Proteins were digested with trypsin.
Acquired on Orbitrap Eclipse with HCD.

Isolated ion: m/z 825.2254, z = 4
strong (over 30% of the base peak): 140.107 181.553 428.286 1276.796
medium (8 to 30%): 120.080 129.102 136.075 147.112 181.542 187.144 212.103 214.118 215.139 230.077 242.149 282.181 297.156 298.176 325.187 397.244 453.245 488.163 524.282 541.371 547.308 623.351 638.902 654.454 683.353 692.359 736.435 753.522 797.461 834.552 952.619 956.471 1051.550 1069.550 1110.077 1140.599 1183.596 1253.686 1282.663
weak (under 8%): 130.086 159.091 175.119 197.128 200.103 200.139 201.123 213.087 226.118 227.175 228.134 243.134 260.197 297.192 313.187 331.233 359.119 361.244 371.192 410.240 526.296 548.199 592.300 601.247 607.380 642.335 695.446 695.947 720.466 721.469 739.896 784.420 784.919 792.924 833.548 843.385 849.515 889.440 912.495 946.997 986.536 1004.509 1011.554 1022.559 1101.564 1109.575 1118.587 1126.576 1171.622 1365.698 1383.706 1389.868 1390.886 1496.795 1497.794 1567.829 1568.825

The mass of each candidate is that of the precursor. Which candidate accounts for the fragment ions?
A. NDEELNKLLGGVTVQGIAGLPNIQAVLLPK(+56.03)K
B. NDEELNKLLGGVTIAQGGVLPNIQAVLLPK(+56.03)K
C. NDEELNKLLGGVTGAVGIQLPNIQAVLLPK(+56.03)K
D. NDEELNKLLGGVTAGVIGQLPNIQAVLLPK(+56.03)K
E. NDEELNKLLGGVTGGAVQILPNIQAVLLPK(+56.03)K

NDEELNKLLGGVTIAQGGVLPNIQAVLLPK(+56.03)K, option B. Ion types: b and y; matched: 25 for A, 27 for B, 25 for C, 25 for D and 25 for E.

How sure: 90%
Fragment ions: 129.102 y1-H2O, 130.086 y1-NH3, 147.112 y1, 187.144 internal-TI-CO, 197.128 internal-TI-H2O, 200.103 internal-AQ, 200.139 internal-LN-CO, 201.123 internal-VT, 212.103 internal-PN, 214.118 internal-GGV, 215.139 internal-TI, 227.175 internal-LL, 228.134 internal-LN, 230.077 b2, 242.149 internal-IQ, 243.134 internal-EL, 282.181 internal-PK(+56.03), 313.187 internal-IAQ, 325.187 internal-LPN, 331.233 y2, 359.119 b3, 428.286 y3, 453.245 internal-PNIQ, 488.163 b4, 524.282 internal-PNIQA, 541.371 y4, 592.300 b11^2+, 601.247 b5, 623.351 internal-PNIQAV, 638.902 y11^2+, 654.454 y5, 683.353 b13-H2O^2+, 692.359 b13^2+, 695.446 y12^2+, 695.947 y12^2+ 13C, 739.896 b14-H2O^2+, 753.522 y6, 784.420 b15^2+, 784.919 b15^2+ 13C, 843.385 b7, 952.619 y8, 956.471 b8, 1011.554 b20^2+, 1051.550 b9-H2O, 1069.550 b9, 1126.576 b10, 1183.596 b11, 1276.796 y11, 1282.663 b12, 1365.698 b13-H2O, 1383.706 b13, 1496.795 b14, 1497.794 b14 13C, 1567.829 b15, 1568.825 b15 13C